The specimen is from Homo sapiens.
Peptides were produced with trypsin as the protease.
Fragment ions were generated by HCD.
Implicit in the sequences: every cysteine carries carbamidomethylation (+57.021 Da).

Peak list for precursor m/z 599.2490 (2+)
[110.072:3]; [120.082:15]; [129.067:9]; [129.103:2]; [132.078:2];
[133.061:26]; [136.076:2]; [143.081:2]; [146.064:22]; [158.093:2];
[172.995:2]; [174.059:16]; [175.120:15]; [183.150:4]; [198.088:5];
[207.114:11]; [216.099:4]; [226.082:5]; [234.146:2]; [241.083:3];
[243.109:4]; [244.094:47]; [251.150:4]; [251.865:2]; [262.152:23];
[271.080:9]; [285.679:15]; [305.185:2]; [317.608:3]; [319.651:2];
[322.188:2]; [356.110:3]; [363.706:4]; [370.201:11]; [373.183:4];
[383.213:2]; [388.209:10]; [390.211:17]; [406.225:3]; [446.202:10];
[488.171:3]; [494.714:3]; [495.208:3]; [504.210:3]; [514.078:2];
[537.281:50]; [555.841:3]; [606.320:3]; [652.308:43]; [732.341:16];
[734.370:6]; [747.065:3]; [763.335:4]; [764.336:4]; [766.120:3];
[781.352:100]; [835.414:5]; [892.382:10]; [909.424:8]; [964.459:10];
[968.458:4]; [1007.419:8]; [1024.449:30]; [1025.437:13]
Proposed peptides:
* (carb)-MNQEDFQSR | 90%
Modifications: carbamylation on the N-terminus | Elemental formula: C47H72N16O19S | Calculated monoisotopic mass: 1196.4880 Da | Error: -3.8 ppm | Organism: Homo sapiens
Peaks accounted for: y1 +R (175.120) | y2 +S (262.152) | y3 +Q (390.211) | y4 +F (537.281) | y5 +D (652.308) | y6 +E (781.352) | y1-NH3 (158.093) | y3-NH3 (373.183) | y6-H2O (763.335) | y7-NH3 (892.382) | y7-H2O++ (446.202) | QS-H2O internal (198.088) | QS internal (216.099) | NQ internal (243.109) | imm F (120.082)